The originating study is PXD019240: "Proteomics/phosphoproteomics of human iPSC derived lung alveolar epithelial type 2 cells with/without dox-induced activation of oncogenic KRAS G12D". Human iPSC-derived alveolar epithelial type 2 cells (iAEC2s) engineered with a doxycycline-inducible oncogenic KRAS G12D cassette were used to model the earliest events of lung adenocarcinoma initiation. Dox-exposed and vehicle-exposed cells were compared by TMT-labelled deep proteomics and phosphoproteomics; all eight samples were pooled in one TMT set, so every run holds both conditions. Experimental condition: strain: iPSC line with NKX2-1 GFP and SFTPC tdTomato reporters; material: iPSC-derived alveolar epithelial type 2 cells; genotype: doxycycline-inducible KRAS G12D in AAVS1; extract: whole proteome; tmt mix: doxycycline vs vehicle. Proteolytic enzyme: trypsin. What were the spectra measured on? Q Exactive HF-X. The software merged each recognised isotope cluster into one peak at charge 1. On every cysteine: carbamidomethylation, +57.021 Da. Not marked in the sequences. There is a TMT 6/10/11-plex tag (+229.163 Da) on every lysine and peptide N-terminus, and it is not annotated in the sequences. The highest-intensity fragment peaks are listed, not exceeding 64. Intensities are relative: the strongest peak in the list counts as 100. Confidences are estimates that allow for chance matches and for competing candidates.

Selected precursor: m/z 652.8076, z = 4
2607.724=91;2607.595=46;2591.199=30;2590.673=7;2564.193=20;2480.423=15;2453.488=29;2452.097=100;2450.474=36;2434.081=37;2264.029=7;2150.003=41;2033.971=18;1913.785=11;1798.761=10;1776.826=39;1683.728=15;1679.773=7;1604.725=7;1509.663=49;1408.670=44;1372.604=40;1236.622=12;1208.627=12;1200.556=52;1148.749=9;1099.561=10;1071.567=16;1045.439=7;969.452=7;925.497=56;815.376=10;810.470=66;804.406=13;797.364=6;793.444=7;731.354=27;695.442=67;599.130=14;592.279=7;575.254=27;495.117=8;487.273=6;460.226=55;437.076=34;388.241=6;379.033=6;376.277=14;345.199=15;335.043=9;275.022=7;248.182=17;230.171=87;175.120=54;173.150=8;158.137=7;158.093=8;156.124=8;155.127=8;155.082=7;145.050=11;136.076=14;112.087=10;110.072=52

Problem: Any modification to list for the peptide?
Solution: No, none.

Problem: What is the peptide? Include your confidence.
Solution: DDDRTPGLHGDCDDDKYR
Confidence in the match: 99%

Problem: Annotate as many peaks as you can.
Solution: y1 = 175.120; y3 = 695.442; y4 = 810.470; y5 = 925.497; y7 = 1200.556; y9 = 1372.604; y10 = 1509.663; y12 = 1679.773; y13 = 1776.826; y15 = 2033.971; y17 = 2264.029; b1 = 345.199; b2 = 460.226; b3 = 575.254; b4 = 731.354; b8 = 1099.561; b9 = 1236.622; b11 = 1408.670; b13 = 1683.728; b14 = 1798.761; b15 = 1913.785; y1-17 = 158.093; y4-17 = 793.444; y11-18 = 1604.725; b5-17 = 815.376; b7-17 = 969.452; a8 = 1071.567; a9 = 1208.627; PG internal = 155.082; imm H = 110.072; imm R-17 = 112.087; imm Y = 136.076; whole tag = 230.171

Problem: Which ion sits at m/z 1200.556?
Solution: Ion y7 is the peak at m/z 1200.556: the last 7 residues (CDDDKYR), charge 1+.

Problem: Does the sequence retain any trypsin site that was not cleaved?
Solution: Yes; the enzyme missed 2, after R4 and K16.

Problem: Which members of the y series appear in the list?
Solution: y1, y3, y4, y5, y7, y9, y10, y12, y13, y15 and y17.